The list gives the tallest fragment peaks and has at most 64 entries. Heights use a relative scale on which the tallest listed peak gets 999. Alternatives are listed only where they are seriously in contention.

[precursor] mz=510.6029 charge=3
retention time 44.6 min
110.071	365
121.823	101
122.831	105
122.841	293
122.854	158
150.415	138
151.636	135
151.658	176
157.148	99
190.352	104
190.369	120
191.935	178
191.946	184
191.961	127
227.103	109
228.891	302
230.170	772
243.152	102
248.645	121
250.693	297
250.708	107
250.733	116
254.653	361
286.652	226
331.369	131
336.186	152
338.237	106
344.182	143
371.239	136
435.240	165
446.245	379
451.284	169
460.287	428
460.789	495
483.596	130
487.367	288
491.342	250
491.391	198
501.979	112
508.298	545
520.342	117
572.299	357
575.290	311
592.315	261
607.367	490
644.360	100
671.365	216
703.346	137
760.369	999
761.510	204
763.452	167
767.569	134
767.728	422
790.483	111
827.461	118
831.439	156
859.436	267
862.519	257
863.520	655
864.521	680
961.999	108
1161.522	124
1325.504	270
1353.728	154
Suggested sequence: [TMT6plex]-TDEQGVVHM[Oxidation]LR - 0.99
Calculated mass: 1528.7871 Da; Bond coverage: 7 of 10; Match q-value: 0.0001; Precursor neutral mass: 1528.787 Da
Interpreted peaks: b5 760.369, intact tag 230.170, y4-CH4SO 508.298, y5-CH4SO 607.367, b2 446.245, imm H 110.071, y4-CH4SO^2 254.653, y4 572.299, b3 575.290, b6 859.436, y4^2 286.652, y5 671.365, y7-CH4SO 763.452, y3 435.240, a6 831.439, y5^2 336.186, b4 703.346, y3-CH4SO 371.239, y7 827.461

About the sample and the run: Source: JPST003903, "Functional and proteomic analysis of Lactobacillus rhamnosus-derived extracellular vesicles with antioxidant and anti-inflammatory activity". The sample analysed here came from Lacticaseibacillus rhamnosus. Vesicles lysed in 8 M urea, reduced with DTT, alkylated with iodoacetamide, trypsin digested, C18 desalted, TMT 6-plex labelled and pooled; nano-LC on PepMap C18 50 cm, 180 min gradient, Orbitrap Exploris 480. Experimental condition: strain: BS-Pro-8 (KCTC 15876BP); material: bacterial vesicles (extracellular vesicles and cell-derived vesicles, pooled); method: TMT 6-plex, nano-LC C18, Orbitrap Exploris 480; tmt channels: extracellular vesicles and cell-derived vesicles. Enzymatic digestion was performed using trypsin. Fragmentation = HCD.